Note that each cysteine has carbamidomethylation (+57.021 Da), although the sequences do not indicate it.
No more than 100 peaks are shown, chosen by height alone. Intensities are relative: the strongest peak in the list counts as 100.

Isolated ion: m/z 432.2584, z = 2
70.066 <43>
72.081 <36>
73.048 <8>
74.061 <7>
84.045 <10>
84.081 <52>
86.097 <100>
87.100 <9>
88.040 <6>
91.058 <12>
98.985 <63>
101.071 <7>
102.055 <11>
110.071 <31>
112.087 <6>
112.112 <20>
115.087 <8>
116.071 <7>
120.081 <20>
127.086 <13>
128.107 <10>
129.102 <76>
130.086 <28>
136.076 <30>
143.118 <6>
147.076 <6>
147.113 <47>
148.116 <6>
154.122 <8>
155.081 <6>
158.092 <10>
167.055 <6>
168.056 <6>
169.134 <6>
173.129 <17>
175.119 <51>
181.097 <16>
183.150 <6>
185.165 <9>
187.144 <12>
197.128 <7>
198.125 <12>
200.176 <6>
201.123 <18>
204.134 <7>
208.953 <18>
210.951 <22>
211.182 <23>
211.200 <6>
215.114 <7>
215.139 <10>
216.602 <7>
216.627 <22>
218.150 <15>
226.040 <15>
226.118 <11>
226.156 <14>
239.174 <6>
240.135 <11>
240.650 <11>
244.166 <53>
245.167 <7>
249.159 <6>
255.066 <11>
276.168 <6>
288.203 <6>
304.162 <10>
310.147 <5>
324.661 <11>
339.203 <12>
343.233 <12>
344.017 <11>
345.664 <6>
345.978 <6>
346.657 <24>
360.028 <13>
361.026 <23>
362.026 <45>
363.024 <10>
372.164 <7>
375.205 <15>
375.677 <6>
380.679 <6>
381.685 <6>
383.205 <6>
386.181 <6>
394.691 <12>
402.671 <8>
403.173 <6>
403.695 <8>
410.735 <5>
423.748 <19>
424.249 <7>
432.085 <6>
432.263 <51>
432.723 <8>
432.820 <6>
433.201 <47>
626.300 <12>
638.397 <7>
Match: none found
Observed mass: 862.502 Da

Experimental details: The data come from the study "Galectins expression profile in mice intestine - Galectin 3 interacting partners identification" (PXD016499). This one is from Mus musculus. Sample conditions: strain: C57BL/6; material: jejunum enterocytes. Protease: trypsin. The method of fragmentation was HCD.